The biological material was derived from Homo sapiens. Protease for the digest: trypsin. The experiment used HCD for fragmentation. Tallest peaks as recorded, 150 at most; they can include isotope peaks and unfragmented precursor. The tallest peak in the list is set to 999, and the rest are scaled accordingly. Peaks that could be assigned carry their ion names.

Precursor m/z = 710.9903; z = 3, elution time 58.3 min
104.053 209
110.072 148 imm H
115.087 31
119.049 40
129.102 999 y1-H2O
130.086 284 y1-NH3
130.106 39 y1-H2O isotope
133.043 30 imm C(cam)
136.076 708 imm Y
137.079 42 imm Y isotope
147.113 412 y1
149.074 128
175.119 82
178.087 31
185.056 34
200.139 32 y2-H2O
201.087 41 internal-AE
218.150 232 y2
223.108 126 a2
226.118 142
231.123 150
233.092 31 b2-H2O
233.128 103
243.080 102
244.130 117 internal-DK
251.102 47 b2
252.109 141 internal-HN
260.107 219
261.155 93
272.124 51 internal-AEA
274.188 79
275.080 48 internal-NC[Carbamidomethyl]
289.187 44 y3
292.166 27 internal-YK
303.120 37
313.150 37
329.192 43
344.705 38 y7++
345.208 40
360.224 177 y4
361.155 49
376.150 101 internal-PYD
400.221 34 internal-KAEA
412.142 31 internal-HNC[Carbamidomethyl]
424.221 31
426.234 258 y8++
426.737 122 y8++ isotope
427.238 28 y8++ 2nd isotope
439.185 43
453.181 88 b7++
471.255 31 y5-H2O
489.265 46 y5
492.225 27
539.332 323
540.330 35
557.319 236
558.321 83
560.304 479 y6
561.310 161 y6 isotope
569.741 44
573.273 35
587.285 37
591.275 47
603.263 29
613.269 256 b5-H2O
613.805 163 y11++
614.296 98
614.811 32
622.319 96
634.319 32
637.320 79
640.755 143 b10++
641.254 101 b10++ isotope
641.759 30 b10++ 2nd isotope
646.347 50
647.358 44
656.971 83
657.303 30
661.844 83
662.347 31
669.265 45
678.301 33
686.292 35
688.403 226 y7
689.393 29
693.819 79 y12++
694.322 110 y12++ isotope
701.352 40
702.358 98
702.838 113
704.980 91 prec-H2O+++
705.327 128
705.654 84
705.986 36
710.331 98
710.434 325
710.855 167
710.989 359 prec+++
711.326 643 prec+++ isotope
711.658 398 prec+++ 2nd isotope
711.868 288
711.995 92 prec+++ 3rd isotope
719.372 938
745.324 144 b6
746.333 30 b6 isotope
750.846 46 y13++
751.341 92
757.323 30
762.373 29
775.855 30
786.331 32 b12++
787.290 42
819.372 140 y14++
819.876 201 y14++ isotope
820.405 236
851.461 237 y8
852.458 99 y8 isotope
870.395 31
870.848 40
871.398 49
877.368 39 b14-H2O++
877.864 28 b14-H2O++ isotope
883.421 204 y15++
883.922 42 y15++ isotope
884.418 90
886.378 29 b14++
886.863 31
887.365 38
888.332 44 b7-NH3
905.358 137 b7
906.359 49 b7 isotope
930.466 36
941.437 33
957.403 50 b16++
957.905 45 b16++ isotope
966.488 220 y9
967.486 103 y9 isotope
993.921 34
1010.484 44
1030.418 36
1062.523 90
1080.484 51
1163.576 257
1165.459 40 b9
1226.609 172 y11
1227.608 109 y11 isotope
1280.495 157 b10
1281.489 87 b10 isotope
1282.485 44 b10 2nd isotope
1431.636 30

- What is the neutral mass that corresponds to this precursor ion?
  Neutral mass: 2129.949 Da; formula: (m/z − 1.00728) × 3.

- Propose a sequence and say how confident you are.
  YSDKHNC[Carbamidomethyl]PYDYKAEAAAK (high)

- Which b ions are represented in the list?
  b2, b6, b7, b9, b10, b12, b14 and b16.